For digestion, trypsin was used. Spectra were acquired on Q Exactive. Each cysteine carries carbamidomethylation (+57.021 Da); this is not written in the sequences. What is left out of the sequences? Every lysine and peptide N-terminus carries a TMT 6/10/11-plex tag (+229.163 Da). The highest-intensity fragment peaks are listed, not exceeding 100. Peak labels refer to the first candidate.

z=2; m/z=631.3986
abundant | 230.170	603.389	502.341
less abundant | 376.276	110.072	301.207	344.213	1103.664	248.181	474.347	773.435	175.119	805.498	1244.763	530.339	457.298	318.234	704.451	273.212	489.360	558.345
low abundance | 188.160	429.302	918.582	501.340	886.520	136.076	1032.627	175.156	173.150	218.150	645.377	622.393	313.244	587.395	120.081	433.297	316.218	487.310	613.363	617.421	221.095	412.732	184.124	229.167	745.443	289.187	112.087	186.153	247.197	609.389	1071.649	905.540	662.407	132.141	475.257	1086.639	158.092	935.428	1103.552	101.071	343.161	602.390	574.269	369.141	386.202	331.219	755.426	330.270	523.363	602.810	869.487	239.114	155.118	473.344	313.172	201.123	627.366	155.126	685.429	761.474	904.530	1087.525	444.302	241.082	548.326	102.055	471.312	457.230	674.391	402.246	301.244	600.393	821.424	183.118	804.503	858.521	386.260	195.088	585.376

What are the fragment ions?
101.071 -> imm Q, 230.170 -> tag ion, 316.218 -> a(1), 344.213 -> b(1), 376.276 -> y(1), 429.302 -> a(2), 457.298 -> b(2), 489.360 -> y(2), 558.345 -> b(3), 600.393 -> y(3)-NH3, 617.421 -> y(3), 622.393 -> precursor-H2O 2+, 627.366 -> b(4)-H2O, 645.377 -> b(4), 704.451 -> y(4), 745.443 -> a(5), 755.426 -> b(5)-H2O, 773.435 -> b(5), 805.498 -> y(5), 858.521 -> a(6), 869.487 -> b(6)-NH3, 886.520 -> b(6), 918.582 -> y(6)

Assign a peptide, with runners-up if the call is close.
NLTSQIK
Estimated confidence: 99%

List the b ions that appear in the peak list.
b1, b2, b3, b4, b5 and b6.

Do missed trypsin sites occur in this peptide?
No missed cleavages.

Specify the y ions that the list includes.
y1, y2, y3, y4, y5 and y6.